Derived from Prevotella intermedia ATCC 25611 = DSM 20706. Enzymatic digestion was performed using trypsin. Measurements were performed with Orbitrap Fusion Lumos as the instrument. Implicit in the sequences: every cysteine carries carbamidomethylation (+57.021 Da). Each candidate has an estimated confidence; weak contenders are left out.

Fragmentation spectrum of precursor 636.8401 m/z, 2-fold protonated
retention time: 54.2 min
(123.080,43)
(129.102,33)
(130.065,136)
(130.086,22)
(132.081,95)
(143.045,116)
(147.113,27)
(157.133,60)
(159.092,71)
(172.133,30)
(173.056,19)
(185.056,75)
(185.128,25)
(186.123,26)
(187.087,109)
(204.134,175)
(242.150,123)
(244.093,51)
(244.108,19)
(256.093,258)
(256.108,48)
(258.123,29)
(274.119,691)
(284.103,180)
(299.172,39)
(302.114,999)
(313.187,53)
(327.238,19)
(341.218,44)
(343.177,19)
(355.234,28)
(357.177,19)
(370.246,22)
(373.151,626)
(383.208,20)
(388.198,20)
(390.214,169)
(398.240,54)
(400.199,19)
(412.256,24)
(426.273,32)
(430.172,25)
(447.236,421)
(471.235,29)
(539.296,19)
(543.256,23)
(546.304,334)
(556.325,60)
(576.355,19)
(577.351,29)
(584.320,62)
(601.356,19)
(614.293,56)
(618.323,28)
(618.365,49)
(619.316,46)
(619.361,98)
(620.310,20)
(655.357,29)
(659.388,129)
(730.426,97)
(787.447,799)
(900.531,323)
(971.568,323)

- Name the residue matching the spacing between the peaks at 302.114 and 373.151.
  The observed gap, 71.037, agrees with the residue mass of alanine (A), 71.037.

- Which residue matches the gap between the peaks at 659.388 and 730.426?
  Taking the difference yields 71.038, in agreement with alanine (A), residue mass 71.037.

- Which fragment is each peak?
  [(147.113, "y1"), (204.134, "y2"), (390.214, "y3"), (447.236, "y4"), (546.304, "y5"), (659.388, "y6"), (730.426, "y7"), (787.447, "y8"), (900.531, "y9"), (971.568, "y10"), (302.114, "b2"), (373.151, "b3"), (543.256, "b5"), (614.293, "b6"), (129.102, "y1-18"), (130.086, "y1-17"), (186.123, "y2-18"), (284.103, "b2-18"), (274.119, "a2"), (157.133, "internal AI-28"), (185.128, "internal AI"), (242.150, "internal AIG"), (244.108, "internal GW"), (258.123, "internal WA"), (313.187, "internal AIGA"), (341.218, "internal GAIV"), (343.177, "internal VGW"), (355.234, "internal IGAI"), (400.199, "internal VGWG"), (159.092, "W immonium")]

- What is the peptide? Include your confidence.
  1. DWAIGAIVGWGK | near certain

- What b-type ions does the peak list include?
  b2, b3, b5 and b6.

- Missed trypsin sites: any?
  No missed cleavages.

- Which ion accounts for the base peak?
  m/z 302.114 = b2; the first 2 residues (DW), charge 1+.